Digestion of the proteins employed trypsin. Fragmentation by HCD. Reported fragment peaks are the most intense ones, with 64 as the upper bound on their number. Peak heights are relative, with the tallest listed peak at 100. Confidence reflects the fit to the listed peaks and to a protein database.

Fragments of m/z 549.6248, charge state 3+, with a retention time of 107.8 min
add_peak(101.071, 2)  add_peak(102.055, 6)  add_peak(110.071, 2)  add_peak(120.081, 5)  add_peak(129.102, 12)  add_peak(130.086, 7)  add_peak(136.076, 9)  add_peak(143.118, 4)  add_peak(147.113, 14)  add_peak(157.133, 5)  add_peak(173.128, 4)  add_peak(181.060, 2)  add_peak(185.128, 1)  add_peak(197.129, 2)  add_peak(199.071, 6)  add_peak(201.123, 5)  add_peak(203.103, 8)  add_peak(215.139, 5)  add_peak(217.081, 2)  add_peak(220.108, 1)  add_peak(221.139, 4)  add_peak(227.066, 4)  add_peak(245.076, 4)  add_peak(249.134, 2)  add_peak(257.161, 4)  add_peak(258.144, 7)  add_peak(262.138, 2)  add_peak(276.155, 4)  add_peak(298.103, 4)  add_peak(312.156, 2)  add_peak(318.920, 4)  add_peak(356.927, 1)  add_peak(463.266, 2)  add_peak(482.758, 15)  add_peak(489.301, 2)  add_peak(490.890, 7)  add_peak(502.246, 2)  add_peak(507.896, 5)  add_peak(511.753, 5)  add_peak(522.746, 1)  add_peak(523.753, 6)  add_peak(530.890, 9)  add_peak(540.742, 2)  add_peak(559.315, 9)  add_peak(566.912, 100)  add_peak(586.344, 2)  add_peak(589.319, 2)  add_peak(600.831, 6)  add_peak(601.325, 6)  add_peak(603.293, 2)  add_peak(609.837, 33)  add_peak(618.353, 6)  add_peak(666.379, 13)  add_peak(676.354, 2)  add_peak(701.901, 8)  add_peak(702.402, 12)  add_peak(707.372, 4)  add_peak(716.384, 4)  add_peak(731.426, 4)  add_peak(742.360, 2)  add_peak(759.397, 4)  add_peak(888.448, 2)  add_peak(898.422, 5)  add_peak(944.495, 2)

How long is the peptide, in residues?
14 amino acid residues.

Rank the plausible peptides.
- EDALTRTELETLQK, probability 99%

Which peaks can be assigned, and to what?
101.071 -> immonium Q, 102.055 -> a1, 129.102 -> y1-H2O, 130.086 -> y1-NH3, 147.113 -> y1, 217.081 -> a2, 227.066 -> b2-H2O, 245.076 -> b2, 257.161 -> y2-H2O, 258.144 -> y2-NH3, 298.103 -> b3-H2O, 489.301 -> y4, 559.315 -> y9²⁺, 600.831 -> y10-H2O²⁺, 601.325 -> y5-NH3, 609.837 -> y10²⁺, 618.353 -> y5, 666.379 -> y11²⁺, 701.901 -> y12²⁺, 702.402 -> y12²⁺ M+1, 731.426 -> y6, 742.360 -> b13-NH3²⁺, 759.397 -> y13²⁺, 898.422 -> b8-H2O, 944.495 -> y8-NH3